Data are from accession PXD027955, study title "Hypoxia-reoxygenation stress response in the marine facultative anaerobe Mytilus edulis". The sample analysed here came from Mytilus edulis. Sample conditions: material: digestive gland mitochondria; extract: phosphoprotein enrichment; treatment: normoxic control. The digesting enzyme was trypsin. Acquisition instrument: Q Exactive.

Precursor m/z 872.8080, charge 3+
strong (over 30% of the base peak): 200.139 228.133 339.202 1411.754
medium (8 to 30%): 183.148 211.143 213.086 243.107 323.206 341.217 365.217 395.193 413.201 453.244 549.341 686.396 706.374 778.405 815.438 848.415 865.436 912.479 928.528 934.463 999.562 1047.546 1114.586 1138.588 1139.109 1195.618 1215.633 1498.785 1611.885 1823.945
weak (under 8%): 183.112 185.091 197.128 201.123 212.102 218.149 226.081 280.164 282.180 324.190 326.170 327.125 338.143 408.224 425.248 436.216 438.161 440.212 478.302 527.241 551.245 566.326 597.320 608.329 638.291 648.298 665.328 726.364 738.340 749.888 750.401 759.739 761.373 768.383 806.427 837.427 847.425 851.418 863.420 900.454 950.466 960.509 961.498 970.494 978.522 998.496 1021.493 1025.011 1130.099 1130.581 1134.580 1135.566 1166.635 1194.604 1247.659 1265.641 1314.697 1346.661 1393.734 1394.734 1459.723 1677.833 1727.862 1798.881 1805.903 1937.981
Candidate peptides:
1. NILPIQNPDLSPVTDAIEHALFAK - 0.99
Modifications: none; Chemical formula: C119H190N30O36; Calculated monoisotopic mass: 2615.3959 Da; Precursor mass error: +2.4 ppm; Backbone bonds with an ion: 18 of 23; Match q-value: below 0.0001; From protein: RDH16 (MEDL_20250, A0A8S3RD90); Taxon: Mytilus edulis; Neutral mass: 2615.402 Da; Residues whose order the peaks leave open: N1-I2, P4-Q6, P8-D9, A23-K24
Marked peaks: 218.149 is y2, 365.217 is y3, 183.112 is y3^2, 478.302 is y4, 549.341 is y5, 686.396 is y6, 815.438 is y7, 408.224 is y7^2, 928.528 is y8, 999.562 is y9, 1114.586 is y10, 1215.633 is y11, 608.329 is y11^2, 1314.697 is y12, 1411.754 is y13, 706.374 is y13^2, 1498.785 is y14, 749.888 is y14^2, 1611.885 is y15, 806.427 is y15^2, 1823.945 is y17, 912.479 is y17^2, 1937.981 is y18, 1138.588 is y21^2, 228.133 is b2, 341.217 is b3, 201.123 is y2-17, 1393.734 is y13-18, 1394.734 is y13-17, 1025.011 is y19-17^2, 323.206 is b3-18, 324.190 is b3-17, 200.139 is a2, 183.148 is int LP-28, 185.091 is int SP, 197.128 is int PV, 211.143 is int LP, 212.102 is int NP, 213.086 is int PD, 243.107 is int QN, 326.170 is int PDL, 338.143 is int EHA, 339.202 is int PIQ, 413.201 is int PDLS, 440.212 is int NPDL, 453.244 is int PIQN, 597.320 is int PVTDAI, 665.328 is int PIQNPD